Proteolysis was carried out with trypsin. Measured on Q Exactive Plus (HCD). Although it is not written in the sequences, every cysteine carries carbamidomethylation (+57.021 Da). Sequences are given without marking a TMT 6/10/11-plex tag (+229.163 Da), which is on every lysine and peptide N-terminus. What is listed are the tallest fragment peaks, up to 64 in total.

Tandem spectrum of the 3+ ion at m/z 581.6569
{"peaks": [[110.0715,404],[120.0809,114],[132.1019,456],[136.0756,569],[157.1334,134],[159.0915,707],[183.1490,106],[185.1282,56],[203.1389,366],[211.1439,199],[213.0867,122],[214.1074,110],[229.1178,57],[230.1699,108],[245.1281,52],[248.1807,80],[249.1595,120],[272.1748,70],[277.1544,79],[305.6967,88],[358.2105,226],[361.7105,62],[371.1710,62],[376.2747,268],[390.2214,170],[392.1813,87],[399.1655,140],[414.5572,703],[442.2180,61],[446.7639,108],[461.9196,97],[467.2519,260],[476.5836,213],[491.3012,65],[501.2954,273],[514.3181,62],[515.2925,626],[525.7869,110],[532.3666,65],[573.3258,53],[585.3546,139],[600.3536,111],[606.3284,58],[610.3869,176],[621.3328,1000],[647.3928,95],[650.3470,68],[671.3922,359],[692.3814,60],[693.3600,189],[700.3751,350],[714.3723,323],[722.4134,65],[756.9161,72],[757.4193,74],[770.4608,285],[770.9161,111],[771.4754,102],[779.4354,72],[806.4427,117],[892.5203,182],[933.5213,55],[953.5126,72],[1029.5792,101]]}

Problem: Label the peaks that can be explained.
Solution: immonium H 110.0715 | y1 132.1019 | immonium W 159.0915 | y2-H2O 185.1282 | y2 203.1389 | int. PD 213.0867 | tag ion 230.1699 | b5++ 361.7105 | b6++ 390.2214 | int. PDW 399.1655 | b7++ 446.7639 | b3 514.3181 | b8++ 515.2925 | b4 585.3546 | b10++ 621.3328 | b5 722.4134 | b12++ 770.9161 | b6 779.4354 | b7 892.5203 | b8 1029.5792

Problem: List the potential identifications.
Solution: GLNAHGIHPDWIAL - 0.99

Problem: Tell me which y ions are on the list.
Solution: y1 and y2.

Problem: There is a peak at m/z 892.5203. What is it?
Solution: Ion: b7. m/z: 892.5203. Corresponds to the first 7 residues (GLNAHGI), charge 1+.